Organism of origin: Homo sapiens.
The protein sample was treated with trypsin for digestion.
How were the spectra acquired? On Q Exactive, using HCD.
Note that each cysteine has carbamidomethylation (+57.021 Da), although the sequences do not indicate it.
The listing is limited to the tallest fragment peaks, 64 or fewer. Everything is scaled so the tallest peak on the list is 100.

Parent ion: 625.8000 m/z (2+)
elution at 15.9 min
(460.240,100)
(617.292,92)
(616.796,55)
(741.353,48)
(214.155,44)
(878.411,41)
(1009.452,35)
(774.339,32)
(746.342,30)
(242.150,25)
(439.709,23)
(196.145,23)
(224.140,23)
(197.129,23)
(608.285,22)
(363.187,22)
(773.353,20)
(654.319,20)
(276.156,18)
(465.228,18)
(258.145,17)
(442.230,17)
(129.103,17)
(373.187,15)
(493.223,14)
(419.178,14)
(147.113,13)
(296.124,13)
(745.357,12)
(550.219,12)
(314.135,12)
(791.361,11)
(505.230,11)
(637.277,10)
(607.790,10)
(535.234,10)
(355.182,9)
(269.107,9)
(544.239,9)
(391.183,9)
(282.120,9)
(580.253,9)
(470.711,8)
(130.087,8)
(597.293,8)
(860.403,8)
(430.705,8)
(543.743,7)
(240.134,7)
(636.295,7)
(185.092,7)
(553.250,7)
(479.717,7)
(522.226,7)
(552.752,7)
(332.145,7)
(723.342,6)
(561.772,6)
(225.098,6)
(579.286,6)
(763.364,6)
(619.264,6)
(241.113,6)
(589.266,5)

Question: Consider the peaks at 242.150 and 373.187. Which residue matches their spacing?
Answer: Gap 131.037: methionine (M), residue mass 131.040.

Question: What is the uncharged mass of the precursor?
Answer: The calculation (m/z − 1.00728) × 2 returns 1249.585 Da.

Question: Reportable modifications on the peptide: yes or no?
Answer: None.

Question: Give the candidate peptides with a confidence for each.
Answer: QLMHSGHPSEK (near certain)

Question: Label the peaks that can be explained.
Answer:
147.113,y1
276.156,y2
363.187,y3
460.240,y4
597.293,y5
654.319,y6
741.353,y7
878.411,y8
439.709,y8++
1009.452,y9
505.230,y9++
561.772,y10++
242.150,b2
373.187,b3
791.361,b7
552.752,b10++
129.103,y1-H2O
130.087,y1-NH3
258.145,y2-H2O
442.230,y4-H2O
579.286,y5-H2O
723.342,y7-H2O
860.403,y8-H2O
430.705,y8-H2O++
224.140,b2-H2O
355.182,b3-H2O
493.223,b4-NH3
580.253,b5-NH3
636.295,b6-H2O
637.277,b6-NH3
773.353,b7-H2O
774.339,b7-NH3
479.717,b9-NH3++
543.743,b10-H2O++
544.239,b10-NH3++
214.155,a2
763.364,a7
616.796,prec-H2O++
617.292,prec-NH3++
185.092,int(PS)
225.098,int(HS)
241.113,int(MH-CO)
269.107,int(MH)
282.120,int(HSG)
296.124,int(PSE-H2O)
314.135,int(PSE)
419.178,int(HSGH)
553.250,b10++ isotope

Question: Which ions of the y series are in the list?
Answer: y1, y2, y3, y4, y5, y6, y7, y8, y9 and y10.

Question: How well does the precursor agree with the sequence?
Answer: The error is -1.5 ppm, given a calculated m/z of 625.8010.

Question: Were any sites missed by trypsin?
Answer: Missed cleavages: none.